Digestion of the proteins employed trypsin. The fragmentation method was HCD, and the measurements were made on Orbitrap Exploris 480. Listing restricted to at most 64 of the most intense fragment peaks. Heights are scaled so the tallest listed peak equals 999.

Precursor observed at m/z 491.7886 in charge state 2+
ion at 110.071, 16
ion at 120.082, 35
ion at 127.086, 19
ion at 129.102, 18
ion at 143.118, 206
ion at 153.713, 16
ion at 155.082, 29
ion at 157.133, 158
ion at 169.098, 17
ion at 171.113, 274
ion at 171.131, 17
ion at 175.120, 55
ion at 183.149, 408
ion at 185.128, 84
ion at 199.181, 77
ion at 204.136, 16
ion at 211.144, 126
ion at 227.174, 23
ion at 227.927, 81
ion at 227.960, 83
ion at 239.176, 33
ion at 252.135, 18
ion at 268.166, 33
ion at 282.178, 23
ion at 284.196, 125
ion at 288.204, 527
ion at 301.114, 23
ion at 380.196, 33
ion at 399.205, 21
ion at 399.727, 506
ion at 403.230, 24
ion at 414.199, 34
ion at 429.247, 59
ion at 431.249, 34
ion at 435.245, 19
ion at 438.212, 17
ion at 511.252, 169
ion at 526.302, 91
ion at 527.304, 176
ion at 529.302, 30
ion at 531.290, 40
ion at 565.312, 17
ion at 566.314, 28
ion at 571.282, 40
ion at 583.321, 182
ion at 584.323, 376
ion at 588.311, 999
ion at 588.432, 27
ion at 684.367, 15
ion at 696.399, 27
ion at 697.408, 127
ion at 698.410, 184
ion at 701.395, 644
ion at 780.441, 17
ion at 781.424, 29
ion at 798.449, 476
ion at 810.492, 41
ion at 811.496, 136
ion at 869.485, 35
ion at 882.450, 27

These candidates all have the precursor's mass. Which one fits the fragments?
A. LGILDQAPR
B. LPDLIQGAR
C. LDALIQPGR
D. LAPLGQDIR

It's D: LAPLGQDIR. Number of matched b and y ions: 5 for A, 4 for B, 3 for C and 12 for D.

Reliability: confident, 99%
Assigned peaks:
a2	157.133
int AP	169.098
y1	175.120
int PL-28	183.149
b2	185.128
int PL	211.144
int PLG	268.166
b3	282.178
y2	288.204
int GQD	301.114
y7^2	399.727
y3	403.230
int LGQD	414.199
y8^2	435.245
int PLGQD	511.252
y4	531.290
y5-17	571.282
y5	588.311
y6-17	684.367
y6	701.395
y7-18	780.441
y7-17	781.424
y7	798.449
y8	869.485
Likely interfering peptide: AVLLGPPGAGK (2+, m/z 490.30): b2 171.113, y2 204.136, b3 284.196, y5 429.247, y6 526.302, y7 583.321